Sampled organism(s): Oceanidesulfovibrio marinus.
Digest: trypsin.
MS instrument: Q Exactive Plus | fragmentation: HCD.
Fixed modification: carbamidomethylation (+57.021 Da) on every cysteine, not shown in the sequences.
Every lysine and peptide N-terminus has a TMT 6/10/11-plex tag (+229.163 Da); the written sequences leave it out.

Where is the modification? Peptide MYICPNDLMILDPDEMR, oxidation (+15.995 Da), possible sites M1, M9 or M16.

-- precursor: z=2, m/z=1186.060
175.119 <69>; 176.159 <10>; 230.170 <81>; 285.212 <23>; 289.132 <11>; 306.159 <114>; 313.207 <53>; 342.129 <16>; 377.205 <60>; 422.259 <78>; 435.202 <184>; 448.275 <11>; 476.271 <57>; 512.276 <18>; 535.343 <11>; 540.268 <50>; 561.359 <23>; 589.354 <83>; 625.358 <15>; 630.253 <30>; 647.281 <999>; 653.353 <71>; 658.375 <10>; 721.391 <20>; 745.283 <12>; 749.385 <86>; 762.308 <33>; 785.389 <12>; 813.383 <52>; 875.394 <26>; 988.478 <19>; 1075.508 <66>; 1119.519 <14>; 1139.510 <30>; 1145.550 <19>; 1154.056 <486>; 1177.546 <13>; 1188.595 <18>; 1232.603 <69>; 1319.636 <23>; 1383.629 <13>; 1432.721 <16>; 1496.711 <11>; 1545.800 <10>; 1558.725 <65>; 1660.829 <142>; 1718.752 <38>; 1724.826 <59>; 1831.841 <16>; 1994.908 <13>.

Ion evidence (b3 at 653.353, y10 at 1232.603 and y13 at 1558.725) fits M1, not M9. The evidence from y2 at 306.159, y3 at 435.202 and y5 at 647.281 fits M1 and not M16. The modification resides on M1; written in full, M[Oxidation]YICPNDLMILDPDEMR.

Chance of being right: 99%
Identified fragments:
175.119  y1
230.170  intact tag
289.132  y2-NH3
306.159  y2
342.129  int(PDE)
377.205  b1
435.202  y3
476.271  b2-CH4SO
512.276  a2
540.268  b2
589.354  b3-CH4SO
625.358  a3
630.253  y5-NH3
647.281  y5
653.353  b3
745.283  y6-NH3
749.385  b4-CH4SO
762.308  y6
785.389  a4
813.383  b4
875.394  y7
988.478  y8
1075.508  b7-CH4SO
1119.519  y9
1139.510  b7
1154.056  p-CH4SO++
1177.546  p-NH3++
1188.595  b8-CH4SO
1232.603  y10
1319.636  b9-CH4SO
1383.629  b9
1432.721  b10-CH4SO
1496.711  b10
1545.800  b11-CH4SO
1558.725  y13
1660.829  b12-CH4SO
1718.752  y14
1724.826  b12
1831.841  y15
1994.908  y16